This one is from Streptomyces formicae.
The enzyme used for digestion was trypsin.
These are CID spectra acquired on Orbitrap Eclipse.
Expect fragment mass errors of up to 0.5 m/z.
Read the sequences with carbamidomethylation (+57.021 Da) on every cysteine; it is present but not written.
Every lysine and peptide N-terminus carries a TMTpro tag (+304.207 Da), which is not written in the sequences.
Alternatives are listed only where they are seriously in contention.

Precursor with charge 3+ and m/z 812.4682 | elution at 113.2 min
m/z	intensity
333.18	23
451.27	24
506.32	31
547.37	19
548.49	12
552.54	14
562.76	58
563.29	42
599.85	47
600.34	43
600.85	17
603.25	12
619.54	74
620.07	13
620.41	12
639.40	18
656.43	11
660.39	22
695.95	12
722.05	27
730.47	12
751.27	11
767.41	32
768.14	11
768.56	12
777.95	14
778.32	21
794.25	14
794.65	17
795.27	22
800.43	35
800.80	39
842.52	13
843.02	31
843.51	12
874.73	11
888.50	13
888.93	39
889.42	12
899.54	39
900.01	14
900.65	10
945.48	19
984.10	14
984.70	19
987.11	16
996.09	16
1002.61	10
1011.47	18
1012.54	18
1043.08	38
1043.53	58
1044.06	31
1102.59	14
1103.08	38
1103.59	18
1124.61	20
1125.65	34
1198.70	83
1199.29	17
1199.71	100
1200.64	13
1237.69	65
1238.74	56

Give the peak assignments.
ion	m/z
y3 +TGR	333.18
y5 +TI	547.37
y6 +L	660.39
y9 +ENV	1002.61
y11 +PV	1198.70
y11^2+	599.85
y12^2+ +L	656.43
y18^2+	984.70
b4	767.41
b6 +PF	1011.47
b7 +L	1124.61
b8 +L	1237.69
b13^2+	888.93
b14^2+ +L	945.48
b17^2+ +TIT	1103.08
b16-H2O^2+	1043.08
b8 13C	1238.74

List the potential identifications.
YLDAPFLLPVENVLTITGR (prob. 99%)

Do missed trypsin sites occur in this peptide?
No missed cleavages.

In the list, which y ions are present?
y3, y5, y6, y9, y11, y12 and y18.

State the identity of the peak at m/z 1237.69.
The identity of the m/z 1237.69 peak is b8: the first 8 residues (YLDAPFLL), charge 1+.

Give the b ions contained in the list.
b4, b6, b7, b8, b13, b14 and b17.